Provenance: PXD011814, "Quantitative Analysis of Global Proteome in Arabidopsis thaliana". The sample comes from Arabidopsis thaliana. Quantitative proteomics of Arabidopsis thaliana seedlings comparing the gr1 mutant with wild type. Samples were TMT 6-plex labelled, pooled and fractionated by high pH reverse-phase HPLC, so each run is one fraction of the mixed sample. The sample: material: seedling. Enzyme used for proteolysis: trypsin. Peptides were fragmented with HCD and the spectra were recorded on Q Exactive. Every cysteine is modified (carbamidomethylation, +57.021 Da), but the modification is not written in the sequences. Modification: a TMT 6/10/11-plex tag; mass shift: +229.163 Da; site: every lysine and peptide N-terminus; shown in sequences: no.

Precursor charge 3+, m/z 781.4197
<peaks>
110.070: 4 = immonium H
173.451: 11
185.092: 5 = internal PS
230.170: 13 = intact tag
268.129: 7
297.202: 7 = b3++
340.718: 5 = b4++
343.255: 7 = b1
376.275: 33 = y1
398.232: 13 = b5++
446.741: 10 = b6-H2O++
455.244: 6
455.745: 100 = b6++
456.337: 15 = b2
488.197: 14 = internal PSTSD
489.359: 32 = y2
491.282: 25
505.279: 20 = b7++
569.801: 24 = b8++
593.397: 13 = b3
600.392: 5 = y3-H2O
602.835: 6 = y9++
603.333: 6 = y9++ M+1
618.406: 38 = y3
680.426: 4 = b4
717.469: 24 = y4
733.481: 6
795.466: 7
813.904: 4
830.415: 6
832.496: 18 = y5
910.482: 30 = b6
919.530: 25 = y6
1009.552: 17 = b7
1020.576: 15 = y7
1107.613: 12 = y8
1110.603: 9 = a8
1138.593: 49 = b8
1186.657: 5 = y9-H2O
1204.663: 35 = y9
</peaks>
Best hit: ILHSDDVEPSTSDVELK, 99%
Modifications: only the fixed ones; Monoisotopic mass: 2341.2419 Da; Share of listed intensity explained: 89%; Cleavages seen: 16 of 16; Order not fixed by the main ion series: none